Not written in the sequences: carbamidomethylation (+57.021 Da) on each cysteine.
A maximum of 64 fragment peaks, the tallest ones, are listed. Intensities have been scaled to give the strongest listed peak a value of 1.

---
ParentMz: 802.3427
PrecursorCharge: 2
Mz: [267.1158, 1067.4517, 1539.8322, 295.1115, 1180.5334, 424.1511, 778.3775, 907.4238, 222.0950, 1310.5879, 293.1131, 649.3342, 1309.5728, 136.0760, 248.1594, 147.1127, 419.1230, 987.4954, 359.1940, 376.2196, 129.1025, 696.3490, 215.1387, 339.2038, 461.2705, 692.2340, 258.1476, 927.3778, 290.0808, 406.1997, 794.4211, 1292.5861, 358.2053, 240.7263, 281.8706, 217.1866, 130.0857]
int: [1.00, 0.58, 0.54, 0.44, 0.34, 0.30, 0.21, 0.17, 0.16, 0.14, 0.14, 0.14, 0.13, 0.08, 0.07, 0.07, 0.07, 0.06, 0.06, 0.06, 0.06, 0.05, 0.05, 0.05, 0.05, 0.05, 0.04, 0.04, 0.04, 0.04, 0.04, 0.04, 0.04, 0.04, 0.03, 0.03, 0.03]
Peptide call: MYELCEECLQTK - confident, 99%
Formula: C66H106N16O24S3
Theoretical neutral mass: 1602.6728 Da
Precursor error: -1.2 ppm
Cleavages seen: 9 of 11
Protein's organism: Trichoplusia ni
Neutral mass: 1602.671 Da
Peak annotations: y(1)-H2O (129.1025) | y(1)-NH3 (130.0857) | immonium Y (136.0760) | y(1) (147.1127) | y(2) (248.1594) | a(2) (267.1158) | int. CE (290.0808) | int. YE (293.1131) | b(2) (295.1115) | y(3)-H2O (358.2053) | y(3)-NH3 (359.1940) | y(3) (376.2196) | int. YEL (406.1997) | int. CEE (419.1230) | b(3) (424.1511) | y(5) (649.3342) | y(6) (778.3775) | y(7) (907.4238) | y(8) (1067.4517) | y(9) (1180.5334) | y(10) (1309.5728)

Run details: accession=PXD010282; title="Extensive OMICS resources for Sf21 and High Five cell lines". The study covers Spodoptera frugiperda and Trichoplusia ni. Cleavage enzyme: trypsin. Fragments with a clear isotope pattern were recalculated as singly charged ions.